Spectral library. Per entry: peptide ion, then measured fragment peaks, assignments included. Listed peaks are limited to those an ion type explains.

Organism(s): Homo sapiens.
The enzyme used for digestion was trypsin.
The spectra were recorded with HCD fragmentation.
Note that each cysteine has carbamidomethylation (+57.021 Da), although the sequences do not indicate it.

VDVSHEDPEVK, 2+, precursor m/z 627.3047
110.071 670 imm(H)
129.102 999 y(1)-H2O+
130.087 294 y(1)-NH3+
147.113 664 y(1)+
187.108 270 a(2)+
215.104 241 b(2)+
225.098 103 int SH
227.104 220 int PE
228.172 105 y(2)-H2O+
246.182 529 y(2)+
357.217 86 y(3)-H2O+
382.135 238 int HED
427.214 114 y(7)++
469.166 189 int SHED
470.721 134 y(8)++
472.275 896 y(4)+
520.261 105 y(9)++
587.306 109 y(5)+
667.308 134 b(6)+
716.346 184 y(6)+
782.331 711 b(7)+
853.410 206 y(7)+
940.439 225 y(8)+
1008.425 308 b(9)+
1039.501 103 y(9)+
Estimated probability: 99%

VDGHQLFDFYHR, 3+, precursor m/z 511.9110
110.072 288 imm(H)
120.081 999 imm(F)
136.076 482 imm(Y)
175.120 216 y(1)+
312.177 147 y(2)+
475.242 122 y(3)+
537.245 70 b(5)+
622.311 178 y(4)+
650.323 78 b(6)+
737.334 165 y(5)+
884.397 125 y(6)+
997.496 99 y(7)+
Estimated probability: 99%

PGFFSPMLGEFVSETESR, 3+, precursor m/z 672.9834
120.081 638 imm(F)
155.082 59 b(2)+
171.112 73 int LG
175.119 72 y(1)+
262.151 174 y(2)+
302.150 100 b(3)+
492.239 183 y(4)+
536.252 141 b(5)+
621.284 174 y(5)+
690.308 159 y(6)-H2O+
708.317 999 y(6)+
764.338 270 b(7)+
789.384 74 y(7)-H2O+
807.387 301 y(7)+
877.423 97 b(8)+
934.460 71 b(9)+
954.459 169 y(8)+
1063.499 260 b(10)+
1140.516 202 y(10)+
Estimated probability: 99%

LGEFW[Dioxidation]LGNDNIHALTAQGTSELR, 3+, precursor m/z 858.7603
110.071 662 imm(H)
120.081 999 imm(F)
171.113 399 b(2)+
175.119 290 y(1)+
187.144 526 int LT-CO
197.131 201 int LT-H2O
215.140 521 int LT
217.082 434 int SE
300.156 691 b(3)+
552.214 266 int GEFW[Dioxidation]
662.337 557 y(6)+
665.300 303 b(5)+
790.398 774 y(7)+
835.411 373 b(7)+
861.441 507 y(8)+
898.947 879 y(17)++
955.492 620 y(18)++
962.497 987 y(9)+
1064.536 329 y(19)++
1075.559 655 y(10)+
1146.609 875 y(11)+
1283.674 883 y(12)+
Estimated probability: 90%